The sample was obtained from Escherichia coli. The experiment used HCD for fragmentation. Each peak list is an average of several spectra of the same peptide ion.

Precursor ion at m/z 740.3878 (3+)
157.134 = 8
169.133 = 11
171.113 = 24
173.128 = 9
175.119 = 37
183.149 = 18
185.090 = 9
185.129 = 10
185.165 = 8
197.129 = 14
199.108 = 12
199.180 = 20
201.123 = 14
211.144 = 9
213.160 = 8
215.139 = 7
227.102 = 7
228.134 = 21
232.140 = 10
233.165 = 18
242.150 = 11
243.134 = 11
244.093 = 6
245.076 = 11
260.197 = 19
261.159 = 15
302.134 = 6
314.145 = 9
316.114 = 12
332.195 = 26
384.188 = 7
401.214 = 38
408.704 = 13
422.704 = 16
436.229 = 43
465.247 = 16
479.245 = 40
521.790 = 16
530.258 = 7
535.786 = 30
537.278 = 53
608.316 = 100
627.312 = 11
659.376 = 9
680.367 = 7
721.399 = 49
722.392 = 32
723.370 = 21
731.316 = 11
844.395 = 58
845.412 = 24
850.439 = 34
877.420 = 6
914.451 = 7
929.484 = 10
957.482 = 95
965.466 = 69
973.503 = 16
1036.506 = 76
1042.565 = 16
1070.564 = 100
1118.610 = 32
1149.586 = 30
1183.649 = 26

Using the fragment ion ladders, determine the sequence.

Charge 3+ and m/z 740.3878 put the neutral mass of the precursor at 2218.142 Da.

The y ions, taken from the C-terminus, build up from water plus a proton (19.018):
y1 175.119: +156.101 = R
y2 232.140: +57.021 = G
y4 436.229: +204.089 = possibly F + G (order not shown)
y5 537.278: +101.049 = T
y6 608.316: +71.038 = A
y7 721.399: +113.083 = L/I
y8 850.439: +129.040 = E
y9 965.466: +115.027 = D
y10 1036.506: +71.040 = A
y11 1149.586: +113.080 = L/I
Step from the final y ion to the whole peptide (MH+): 1069.56 = a gap that this step does not resolve

b series, N-terminal residue first, counted from a proton (1.007):
b? 731.316: +730.309 = a gap that this step does not resolve
b? 844.395: +113.079 = L/I
b? 957.482: +113.087 = L/I
b? 1070.564: +113.082 = L/I
b? 1183.649: +113.085 = L/I

Putting the steps together: [730.309]LLLLADELAT[204.089]GR. This is not a full sequence. I and L are not distinguished.

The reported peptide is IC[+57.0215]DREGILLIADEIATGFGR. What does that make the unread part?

Gap 730.309 -> IC[+57.0215]DREG (730.307)
Gap 204.089 -> GF (204.090)
Calculated mass 2218.142 Da; observed 2218.142 Da.

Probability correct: 99%
Peak assignments: {"y1": 175.119, "y2": 232.140, "y4": 436.229, "y5": 537.278, "y6": 608.316, "y7": 721.399, "y8": 850.439, "y9": 965.466, "y10": 1036.506, "y11": 1149.586, "b6": 731.316, "b7": 844.395, "b7^2+": 422.704, "b8": 957.482, "b8^2+": 479.245, "b9": 1070.564, "b9^2+": 535.786, "b10": 1183.649, "a8": 929.484, "a9": 1042.565, "IA-CO internal": 157.134, "GI internal": 171.113, "IA internal": 185.129, "EI-CO internal": 215.139, "EI internal": 243.134, "DE internal": 245.076, "ADE internal": 316.114, "y7 iso1": 722.392, "b7 iso1": 845.412}